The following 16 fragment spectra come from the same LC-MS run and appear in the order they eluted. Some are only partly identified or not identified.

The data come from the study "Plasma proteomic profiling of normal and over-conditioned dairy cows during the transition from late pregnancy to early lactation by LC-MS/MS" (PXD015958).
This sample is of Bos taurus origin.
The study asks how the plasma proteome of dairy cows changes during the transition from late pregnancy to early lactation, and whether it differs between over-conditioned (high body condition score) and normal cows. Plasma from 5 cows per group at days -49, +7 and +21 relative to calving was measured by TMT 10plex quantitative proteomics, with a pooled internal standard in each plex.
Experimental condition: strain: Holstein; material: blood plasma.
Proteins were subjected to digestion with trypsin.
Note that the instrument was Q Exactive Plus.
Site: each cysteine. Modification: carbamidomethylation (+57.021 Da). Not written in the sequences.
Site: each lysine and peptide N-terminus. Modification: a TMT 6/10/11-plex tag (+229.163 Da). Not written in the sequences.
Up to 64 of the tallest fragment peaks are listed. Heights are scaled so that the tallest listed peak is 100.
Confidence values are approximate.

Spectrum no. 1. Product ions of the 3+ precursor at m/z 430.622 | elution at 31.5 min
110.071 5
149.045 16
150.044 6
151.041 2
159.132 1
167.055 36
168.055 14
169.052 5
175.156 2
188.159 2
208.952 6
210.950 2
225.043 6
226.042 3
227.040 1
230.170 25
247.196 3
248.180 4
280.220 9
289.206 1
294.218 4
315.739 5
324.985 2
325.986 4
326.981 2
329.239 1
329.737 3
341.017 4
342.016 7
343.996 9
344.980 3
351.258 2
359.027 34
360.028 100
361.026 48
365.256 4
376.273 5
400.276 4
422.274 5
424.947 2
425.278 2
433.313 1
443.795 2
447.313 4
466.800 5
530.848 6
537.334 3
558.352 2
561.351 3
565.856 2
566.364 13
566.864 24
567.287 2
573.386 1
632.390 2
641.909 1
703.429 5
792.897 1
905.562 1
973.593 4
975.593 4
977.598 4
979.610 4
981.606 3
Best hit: KAAGAGK
P(correct): 0.85
Close rivals: KAAGGAK, probability 0.05
Calculated mass: 1288.8436 Da; Bonds covered: 4 of 6; Stretches of unproven order: G4-G6
Matched peaks, taking the likeliest candidate:
intact tag 230.170
y1 376.273
y6 703.429
b1^2 294.218
b3^2 365.256
y4 561.351
b2^2 329.737
y5 632.390
p-NH3^3 M+1 425.278
p-NH3^3 424.947

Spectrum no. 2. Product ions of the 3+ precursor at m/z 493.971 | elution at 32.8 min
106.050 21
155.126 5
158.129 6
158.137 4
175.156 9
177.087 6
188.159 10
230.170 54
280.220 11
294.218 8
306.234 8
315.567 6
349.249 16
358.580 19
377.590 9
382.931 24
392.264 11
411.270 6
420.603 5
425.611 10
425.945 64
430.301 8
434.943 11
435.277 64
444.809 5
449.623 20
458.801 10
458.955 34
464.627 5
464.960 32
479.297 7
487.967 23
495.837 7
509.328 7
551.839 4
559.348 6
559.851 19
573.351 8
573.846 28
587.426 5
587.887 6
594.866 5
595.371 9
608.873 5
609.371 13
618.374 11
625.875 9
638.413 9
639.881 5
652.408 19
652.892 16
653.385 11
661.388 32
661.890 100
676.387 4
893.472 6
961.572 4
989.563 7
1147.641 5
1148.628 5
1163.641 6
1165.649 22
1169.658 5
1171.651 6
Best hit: KKETEAS
P(correct): 0.90
Calculated mass: 1478.8913 Da; Bonds covered: 4 of 6; Stretches of unproven order: K2-T4
Matched peaks:
intact tag 230.170
p-H2O^3 487.967
y1 106.050
b5^2 652.408
b1^2 294.218
y2 177.087
b4^2 587.887
y6 893.472
b1 587.426

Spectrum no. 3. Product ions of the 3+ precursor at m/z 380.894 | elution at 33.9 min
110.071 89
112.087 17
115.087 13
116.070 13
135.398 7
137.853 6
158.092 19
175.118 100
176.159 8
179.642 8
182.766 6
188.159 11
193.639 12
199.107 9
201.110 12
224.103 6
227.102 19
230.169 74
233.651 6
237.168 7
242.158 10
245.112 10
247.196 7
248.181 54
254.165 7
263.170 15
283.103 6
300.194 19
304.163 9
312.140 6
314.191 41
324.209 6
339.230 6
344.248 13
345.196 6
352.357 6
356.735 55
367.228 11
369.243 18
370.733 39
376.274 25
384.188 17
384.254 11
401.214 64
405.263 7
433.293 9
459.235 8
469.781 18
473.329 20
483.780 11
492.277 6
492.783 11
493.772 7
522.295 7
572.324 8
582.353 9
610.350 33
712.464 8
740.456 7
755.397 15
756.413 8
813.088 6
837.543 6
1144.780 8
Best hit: RPLSGPER
P(correct): 0.90
Calculated mass: 1139.6614 Da; Bonds covered: 4 of 7; Stretches of unproven order: P2-G5
Matched peaks:
y1 175.118
intact tag 230.169
y3 401.214
b5^2 370.733
y1-NH3 158.092
y3-NH3 384.188
immonium R-NH3 112.087
y7 755.397
y3^2 201.110
b1^2 193.639
b7^2 483.780
y2 304.163
a5 712.464
b5 740.456
b2-NH3^2 233.651

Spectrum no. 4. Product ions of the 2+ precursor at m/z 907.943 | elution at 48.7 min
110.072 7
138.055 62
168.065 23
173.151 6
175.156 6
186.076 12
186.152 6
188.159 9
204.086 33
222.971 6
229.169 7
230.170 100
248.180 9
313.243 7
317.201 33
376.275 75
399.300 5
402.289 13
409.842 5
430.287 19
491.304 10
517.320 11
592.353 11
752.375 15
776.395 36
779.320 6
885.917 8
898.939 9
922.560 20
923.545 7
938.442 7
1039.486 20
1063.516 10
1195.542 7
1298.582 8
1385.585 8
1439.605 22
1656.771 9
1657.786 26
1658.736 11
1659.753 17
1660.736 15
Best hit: SLSSGDTGECTDK
P(correct): 0.99
Calculated mass: 1813.8770 Da; Bonds covered: 9 of 12; Stretches of unproven order: S4-D6, G8-E9
Matched peaks:
intact tag 230.170
y1 376.275
b6 776.395
b1 317.201
b12 1439.605
y7 1039.486
b2 430.287
y4 752.375
a2 402.289
y3 592.353
b3 517.320
y2 491.304
b9 1063.516
p-H2O^2 898.939
y10 1298.582
y11 1385.585
y6 938.442

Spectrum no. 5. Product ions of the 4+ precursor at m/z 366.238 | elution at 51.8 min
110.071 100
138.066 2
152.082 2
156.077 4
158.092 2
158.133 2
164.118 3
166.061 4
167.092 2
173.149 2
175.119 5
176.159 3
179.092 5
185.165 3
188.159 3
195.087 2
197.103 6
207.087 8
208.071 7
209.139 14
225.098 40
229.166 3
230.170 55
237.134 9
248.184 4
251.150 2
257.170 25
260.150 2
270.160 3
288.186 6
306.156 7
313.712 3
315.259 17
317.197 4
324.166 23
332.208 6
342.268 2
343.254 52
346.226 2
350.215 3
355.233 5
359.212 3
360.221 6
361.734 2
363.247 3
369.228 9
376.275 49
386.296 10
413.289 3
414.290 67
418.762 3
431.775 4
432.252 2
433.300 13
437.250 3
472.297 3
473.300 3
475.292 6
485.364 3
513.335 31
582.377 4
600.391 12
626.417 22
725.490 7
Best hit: LAVSHVIHK
P(correct): 0.99
Calculated mass: 1460.9233 Da; Bonds covered: 8 of 8; Stretches of unproven order: none
Matched peaks:
immonium H 110.071
b2 414.290
intact tag 230.170
b1 343.254
y1 376.275
internal-SH 225.098
y2 513.335
y2^2 257.170
internal-VSH 324.166
y3 626.417
a1 315.259
internal-HV-CO 209.139
b4 600.391
a2 386.296
b5^2 369.228
internal-HV 237.134
internal-SH-H2O 207.087
internal-VSH-H2O 306.156
y4 725.490
b5-H2O^2 360.221
y6^2 475.292
internal-SH-CO 197.103
y5^3 288.186
y5^2 431.775
b4-H2O 582.377
y6^3 317.197
y4^2 363.247
b6^2 418.762
internal-HVI 350.215
y3^2 313.712
internal-SHVI 437.250
a3 485.364
internal-IH 251.150
p-H2O^4 361.734

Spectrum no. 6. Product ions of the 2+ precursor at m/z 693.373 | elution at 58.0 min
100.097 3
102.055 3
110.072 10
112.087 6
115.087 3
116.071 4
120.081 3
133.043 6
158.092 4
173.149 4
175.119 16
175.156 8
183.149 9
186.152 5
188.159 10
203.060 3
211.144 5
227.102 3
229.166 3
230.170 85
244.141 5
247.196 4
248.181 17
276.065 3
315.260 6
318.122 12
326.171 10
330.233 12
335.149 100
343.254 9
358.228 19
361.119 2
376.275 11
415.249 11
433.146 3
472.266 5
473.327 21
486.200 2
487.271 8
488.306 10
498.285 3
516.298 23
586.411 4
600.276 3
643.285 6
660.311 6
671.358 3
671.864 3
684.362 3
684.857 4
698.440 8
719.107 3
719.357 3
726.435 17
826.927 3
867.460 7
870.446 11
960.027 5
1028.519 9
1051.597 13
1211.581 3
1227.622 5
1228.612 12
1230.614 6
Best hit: QGTPLPIDCR
P(correct): 0.99
Calculated mass: 1384.7336 Da; Bonds covered: 6 of 9; Stretches of unproven order: P4-L5, P6-D8
Matched peaks:
y2 335.149
intact tag 230.170
b3 516.298
b1 358.228
b5 726.435
y1 175.119
b8 1051.597
a1 330.233
y2-NH3 318.122
b2 415.249
y7 870.446
internal-PID 326.171
a3 488.306
y9 1028.519
internal-PL-CO 183.149
a5 698.440
y5 660.311
immonium C(cam) 133.043
y5-NH3 643.285
immonium R-NH3 112.087
internal-PL 211.144
y1-NH3 158.092
p-NH3^2 684.857
internal-DC 276.065
b3-H2O 498.285
p-H2O^2 684.362
y3-NH3 433.146
internal-PIDC 486.200

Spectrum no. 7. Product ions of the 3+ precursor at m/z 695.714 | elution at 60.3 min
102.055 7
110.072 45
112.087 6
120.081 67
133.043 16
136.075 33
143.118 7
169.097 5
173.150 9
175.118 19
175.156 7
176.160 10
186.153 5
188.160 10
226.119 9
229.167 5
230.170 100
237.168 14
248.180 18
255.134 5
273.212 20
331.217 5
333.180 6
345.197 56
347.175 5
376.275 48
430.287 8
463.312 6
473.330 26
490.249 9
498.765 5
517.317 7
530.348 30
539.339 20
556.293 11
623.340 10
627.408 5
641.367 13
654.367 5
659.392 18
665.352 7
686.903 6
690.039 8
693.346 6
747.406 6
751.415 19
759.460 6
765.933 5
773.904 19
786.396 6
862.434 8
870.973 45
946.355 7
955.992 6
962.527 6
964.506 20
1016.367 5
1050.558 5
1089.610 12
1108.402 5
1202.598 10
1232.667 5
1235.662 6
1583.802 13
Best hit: DPNHFRPAGLPDKY
P(correct): 0.99
Calculated mass: 2084.1209 Da; Bonds covered: 7 of 13; Stretches of unproven order: P2-N3, F5-R6, P7-L10, K13-Y14
Matched peaks:
intact tag 230.170
immonium F 120.081
b1 345.197
immonium H 110.072
y13^2 870.973
immonium Y 136.075
y2 539.339
b12^2 773.904
y4 751.415
y8 1089.610
b3 556.293
internal-PAG 226.119
b6-NH3^2 490.249
p-NH3^3 690.039
a4 665.352
immonium R-NH3 112.087
b4 693.346
b4^2 347.175
b6^2 498.765
y3 654.367

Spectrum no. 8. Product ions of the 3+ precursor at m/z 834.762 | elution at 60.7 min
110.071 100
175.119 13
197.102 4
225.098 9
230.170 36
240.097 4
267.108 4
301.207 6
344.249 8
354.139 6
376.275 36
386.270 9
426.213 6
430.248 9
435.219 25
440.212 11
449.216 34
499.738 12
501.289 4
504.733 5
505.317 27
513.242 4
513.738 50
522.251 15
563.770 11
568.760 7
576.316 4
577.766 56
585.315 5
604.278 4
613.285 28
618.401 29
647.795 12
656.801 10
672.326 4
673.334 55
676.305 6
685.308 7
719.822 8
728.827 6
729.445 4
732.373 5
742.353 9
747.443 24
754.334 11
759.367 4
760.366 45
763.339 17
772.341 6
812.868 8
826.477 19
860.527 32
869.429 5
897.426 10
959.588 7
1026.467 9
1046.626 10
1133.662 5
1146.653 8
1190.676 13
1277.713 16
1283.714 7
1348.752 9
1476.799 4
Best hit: AEAGDSHEQASGSSVLELEK
P(correct): 0.99
Calculated mass: 2501.2651 Da; Bonds covered: 18 of 19; Stretches of unproven order: G4-D5
Matched peaks:
immonium H 110.071
b9^2 577.766
b5 673.334
b8^2 513.738
b6 760.366
y1 376.275
intact tag 230.170
b7^2 449.216
y5 860.527
y3 618.401
b10^2 613.285
y2 505.317
y4 747.443
b14-H2O^2 763.339
y10 1277.713
y9 1190.676
b11-H2O^2 647.795
b7-H2O^2 440.212
y7 1046.626
b11^2 656.801
b7 897.426
y11 1348.752
internal-SH 225.098
b8 1026.467
b6-H2O 742.353
b2 430.248
b13-H2O^2 719.822
b15-H2O^2 812.868
y6 959.588
b12^2 685.308
b9-H2O^2 568.760
b14^2 772.341
b1 301.207
b12-H2O^2 676.305
internal-SHE 354.139
b13^2 728.827
a7 869.429
y8 1133.662
a6 732.373
b8-H2O^2 504.733
y12 1476.799
b3 501.289
internal-SH-CO 197.102
b10-H2O^2 604.278
internal-HE 267.108

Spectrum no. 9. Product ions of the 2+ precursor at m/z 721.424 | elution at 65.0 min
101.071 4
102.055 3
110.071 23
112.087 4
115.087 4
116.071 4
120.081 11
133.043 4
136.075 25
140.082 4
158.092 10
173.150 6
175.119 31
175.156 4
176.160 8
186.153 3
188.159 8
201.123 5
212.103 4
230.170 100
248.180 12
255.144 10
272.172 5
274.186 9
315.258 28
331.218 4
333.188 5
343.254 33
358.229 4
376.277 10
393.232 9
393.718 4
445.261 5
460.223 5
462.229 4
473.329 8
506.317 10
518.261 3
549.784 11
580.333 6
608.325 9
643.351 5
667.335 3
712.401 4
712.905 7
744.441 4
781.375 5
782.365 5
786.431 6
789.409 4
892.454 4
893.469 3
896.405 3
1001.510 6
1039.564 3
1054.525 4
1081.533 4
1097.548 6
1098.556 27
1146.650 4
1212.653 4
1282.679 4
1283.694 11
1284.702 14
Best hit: LSNNQLASLPR
P(correct): 0.90
Calculated mass: 1440.8252 Da; Bonds covered: 4 of 10; Stretches of unproven order: S2-Q5, L6-L9
Matched peaks:
intact tag 230.170
b1 343.254
y1 175.119
a1 315.258
y2-NH3 255.144
y1-NH3 158.092
p-NH3^2 712.905
b5 786.431
y2 272.172
p-H2O^2 712.401
immonium R-NH3 112.087
immonium Q 101.071
b8-H2O 1039.564

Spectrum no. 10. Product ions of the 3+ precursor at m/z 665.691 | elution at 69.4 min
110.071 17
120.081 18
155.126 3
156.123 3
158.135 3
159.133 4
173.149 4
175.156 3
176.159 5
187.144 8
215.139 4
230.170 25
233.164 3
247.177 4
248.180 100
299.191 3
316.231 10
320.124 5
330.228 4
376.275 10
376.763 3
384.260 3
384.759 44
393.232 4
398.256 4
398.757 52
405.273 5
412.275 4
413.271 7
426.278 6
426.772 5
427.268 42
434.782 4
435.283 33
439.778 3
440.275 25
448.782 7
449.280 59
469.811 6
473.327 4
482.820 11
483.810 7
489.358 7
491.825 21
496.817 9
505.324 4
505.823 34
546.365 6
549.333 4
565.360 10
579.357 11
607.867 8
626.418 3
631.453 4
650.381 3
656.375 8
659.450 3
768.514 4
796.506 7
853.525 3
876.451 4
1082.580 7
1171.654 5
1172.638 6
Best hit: ISTSEEVCSFHLK
P(correct): 0.90
Calculated mass: 1994.0549 Da; Bonds covered: 4 of 12; Stretches of unproven order: I1-E6, V7-F10
Matched peaks:
intact tag 230.170
immonium F 120.081
immonium H 110.071
y1 376.275
y2 489.358
b2-H2O 412.275
b6 876.451
y3 626.418

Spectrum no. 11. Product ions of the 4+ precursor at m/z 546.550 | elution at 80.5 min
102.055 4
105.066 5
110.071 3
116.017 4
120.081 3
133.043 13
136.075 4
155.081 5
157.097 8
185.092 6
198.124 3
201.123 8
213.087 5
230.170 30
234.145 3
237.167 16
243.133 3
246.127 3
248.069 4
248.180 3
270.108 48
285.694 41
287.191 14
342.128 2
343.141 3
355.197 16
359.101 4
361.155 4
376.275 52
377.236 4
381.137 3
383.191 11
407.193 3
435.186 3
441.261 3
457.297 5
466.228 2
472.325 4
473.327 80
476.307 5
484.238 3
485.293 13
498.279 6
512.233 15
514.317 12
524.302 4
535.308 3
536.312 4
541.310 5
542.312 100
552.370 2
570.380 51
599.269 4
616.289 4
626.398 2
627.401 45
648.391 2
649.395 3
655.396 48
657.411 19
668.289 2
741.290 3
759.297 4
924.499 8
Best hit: GPTGIPGDIESCLSPPK
P(correct): 0.99
Calculated mass: 2182.1710 Da; Bonds covered: 9 of 16; Stretches of unproven order: P2-T3, P6-D8, I9-L13
Matched peaks:
b4 542.312
y2 473.327
y1 376.275
y3 570.380
internal-PGD 270.108
b5 655.396
a5 627.401
y3^2 285.694
intact tag 230.170
y4 657.411
y2^2 237.167
internal-PGDIE 512.233
b1 287.191
b3 485.293
immonium C(cam) 133.043
a4 514.317
internal-IPGD 383.191
internal-SP-CO 157.097
b8 924.499
internal-LS 201.123
internal-SP 185.092
internal-PG 155.081
a3 457.297
immonium E 102.055
internal-SCL 361.155
b4-H2O 524.302
internal-PGDIES 599.269
y5-NH3^2 377.236
internal-SC 248.069
internal-IE 243.133
internal-SCL-H2O 343.141
y3-H2O 552.370

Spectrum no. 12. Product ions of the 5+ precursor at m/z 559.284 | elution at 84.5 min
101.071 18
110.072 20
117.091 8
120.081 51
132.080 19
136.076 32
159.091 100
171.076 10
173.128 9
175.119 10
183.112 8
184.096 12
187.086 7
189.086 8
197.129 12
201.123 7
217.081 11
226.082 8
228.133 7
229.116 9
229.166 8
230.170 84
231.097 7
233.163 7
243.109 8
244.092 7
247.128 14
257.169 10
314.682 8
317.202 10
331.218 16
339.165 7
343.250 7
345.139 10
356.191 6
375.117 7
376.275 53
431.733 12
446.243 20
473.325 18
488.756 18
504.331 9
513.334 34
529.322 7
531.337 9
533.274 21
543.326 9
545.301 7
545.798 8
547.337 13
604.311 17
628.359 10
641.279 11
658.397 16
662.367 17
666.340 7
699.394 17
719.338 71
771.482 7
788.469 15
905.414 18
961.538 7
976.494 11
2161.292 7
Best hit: SSEADWVTDQLNQINYADHK
P(correct): 0.99
Calculated mass: 2791.3819 Da; Bonds covered: 13 of 19; Stretches of unproven order: S2-E3, V7-L11, N12-Q13
Matched peaks:
immonium W 159.091
intact tag 230.170
b5 719.338
y1 376.275
y2 513.334
immonium Y 136.076
b3 533.274
immonium H 110.072
b6 905.414
immonium Q 101.071
y6^2 488.756
y4 699.394
b4 604.311
y5^2 431.733
internal-SE 217.081
y6 976.494
internal-TDQ 345.139
b1 317.202
y2^2 257.169
y3 628.359
internal-VT-CO 173.128
y3^2 314.682
y7^2 M+1 545.798
internal-SE-CO 189.086
internal-NQ 243.109
internal-VT-H2O 183.112
internal-DQ 244.092
y7^2 545.301
internal-VT 201.123
y9^2 666.340
internal-LN 228.133
internal-QLN 356.191

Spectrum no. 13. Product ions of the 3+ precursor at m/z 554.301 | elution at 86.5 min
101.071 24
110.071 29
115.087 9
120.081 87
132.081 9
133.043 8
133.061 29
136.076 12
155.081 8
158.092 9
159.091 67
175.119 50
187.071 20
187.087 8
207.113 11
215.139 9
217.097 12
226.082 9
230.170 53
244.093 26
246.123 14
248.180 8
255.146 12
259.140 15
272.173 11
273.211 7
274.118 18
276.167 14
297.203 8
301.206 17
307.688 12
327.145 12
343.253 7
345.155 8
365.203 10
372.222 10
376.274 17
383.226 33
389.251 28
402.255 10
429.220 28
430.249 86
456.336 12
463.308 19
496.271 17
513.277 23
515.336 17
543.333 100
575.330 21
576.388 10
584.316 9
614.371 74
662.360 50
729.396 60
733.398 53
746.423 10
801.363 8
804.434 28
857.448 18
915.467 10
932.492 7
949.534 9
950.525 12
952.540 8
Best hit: AELADQAASWLTR
P(correct): 0.99
Calculated mass: 1659.8783 Da; Bonds covered: 12 of 12; Stretches of unproven order: none
Matched peaks:
b3 543.333
b2 430.249
b4 614.371
immonium W 159.091
b5 729.396
y6 733.398
intact tag 230.170
y5 662.360
y1 175.119
y7 804.434
y3 389.251
internal-DQ 244.093
immonium Q 101.071
y4 575.330
internal-AD 187.071
b6 857.448
internal-SW 274.118
a3 515.336
b1 301.206
y2-NH3 259.140
y2 276.167
internal-SW-CO 246.123
internal-ASW-H2O 327.145
y3-NH3 372.222
a2 402.255
y8-NH3 915.467
y1-NH3 158.092
internal-LT 215.139
internal-ASW 345.155
y8 932.492
a1 273.211

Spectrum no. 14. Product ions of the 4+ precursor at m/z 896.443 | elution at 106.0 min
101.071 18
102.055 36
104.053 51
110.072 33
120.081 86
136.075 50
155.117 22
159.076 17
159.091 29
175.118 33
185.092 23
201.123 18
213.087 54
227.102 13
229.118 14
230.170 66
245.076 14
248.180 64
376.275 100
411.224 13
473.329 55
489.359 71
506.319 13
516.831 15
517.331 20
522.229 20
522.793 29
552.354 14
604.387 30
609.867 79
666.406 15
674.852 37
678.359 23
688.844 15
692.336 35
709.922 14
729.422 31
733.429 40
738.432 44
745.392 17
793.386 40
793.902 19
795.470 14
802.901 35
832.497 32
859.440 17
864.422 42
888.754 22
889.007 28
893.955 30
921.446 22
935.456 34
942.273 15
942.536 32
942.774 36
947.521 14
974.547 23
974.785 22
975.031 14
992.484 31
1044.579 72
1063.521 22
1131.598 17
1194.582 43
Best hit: YLGDQDATM(+15.99)SILDISMM(+15.99)TGFSPDVEDLK
P(correct): 0.35
Close rivals: YLGDQDATM(+15.99)SILDISM(+15.99)MTGFSPDVEDLK, probability 0.35; YLGDQDATMSILDISM(+15.99)M(+15.99)TGFSPDVEDLK, probability 0.20
Matched peaks, taking the likeliest candidate:
y1 376.275
immonium F 120.081
y7 1044.579
y2 489.359
intact tag 230.170
immonium M 104.053
immonium Y 136.075
y4 733.429
immonium E 102.055
y5 832.497
b7 992.484
y3 604.387
y7^2 522.793
b4 678.359
y17-NH3^2 1063.521
b6 921.446
immonium Q 101.071
y8 1131.598
y6 947.521
b2 506.319

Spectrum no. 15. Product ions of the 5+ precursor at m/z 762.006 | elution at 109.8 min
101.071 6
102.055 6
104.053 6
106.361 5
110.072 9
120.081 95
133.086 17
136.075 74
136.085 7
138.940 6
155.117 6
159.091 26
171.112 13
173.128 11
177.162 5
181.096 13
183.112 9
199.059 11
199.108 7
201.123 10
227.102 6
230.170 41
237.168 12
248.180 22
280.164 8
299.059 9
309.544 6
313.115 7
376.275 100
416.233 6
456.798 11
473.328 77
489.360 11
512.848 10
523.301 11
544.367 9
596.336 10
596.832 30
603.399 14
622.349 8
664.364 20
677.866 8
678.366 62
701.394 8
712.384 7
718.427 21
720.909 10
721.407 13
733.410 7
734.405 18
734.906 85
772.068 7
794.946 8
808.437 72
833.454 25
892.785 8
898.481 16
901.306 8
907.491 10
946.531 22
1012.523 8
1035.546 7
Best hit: DVDKEFYLFPTVFDENESLLLDDNIK
P(correct): 0.90
Calculated mass: 3804.9958 Da; Bonds covered: 12 of 25; Stretches of unproven order: D1-E5, P10-T11, V12-L20
Matched peaks:
y1 376.275
immonium F 120.081
b8^2 734.906
immonium Y 136.075
b9^2 808.437
b7^2 678.366
intact tag 230.170
b6^2 596.832
y5 833.454
y6 946.531
y4 718.427
b11-H2O^2 898.481
y3 603.399
internal-PT-H2O 181.096
internal-PT-CO 171.112
b5^2 523.301
internal-TV-CO 173.128
y2 489.360
internal-TV 201.123
b11^2 907.491
internal-TV-H2O 183.112
y4-NH3 701.394
internal-PT 199.108
immonium E 102.055

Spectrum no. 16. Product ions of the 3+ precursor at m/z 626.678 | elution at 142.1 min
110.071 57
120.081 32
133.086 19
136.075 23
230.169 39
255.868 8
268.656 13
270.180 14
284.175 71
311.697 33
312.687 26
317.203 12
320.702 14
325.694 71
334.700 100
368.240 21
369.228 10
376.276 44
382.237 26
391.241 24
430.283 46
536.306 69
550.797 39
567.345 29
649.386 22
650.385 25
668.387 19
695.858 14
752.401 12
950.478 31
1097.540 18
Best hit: SLHTLFGDELCK
P(correct): 0.99
Calculated mass: 1877.0123 Da; Bonds covered: 10 of 11; Stretches of unproven order: G7-D8
Matched peaks:
b4^2 334.700
b4-H2O^2 325.694
b3^2 284.175
y2 536.306
immonium H 110.071
b2 430.283
y1 376.276
intact tag 230.169
b8^2 550.797
immonium F 120.081
y6 950.478
b3 567.345
b5-H2O^2 382.237
b4-H2O 650.385
b5^2 391.241
y3 649.386
b4 668.387
y7 1097.540
y2^2 268.656
b1 317.203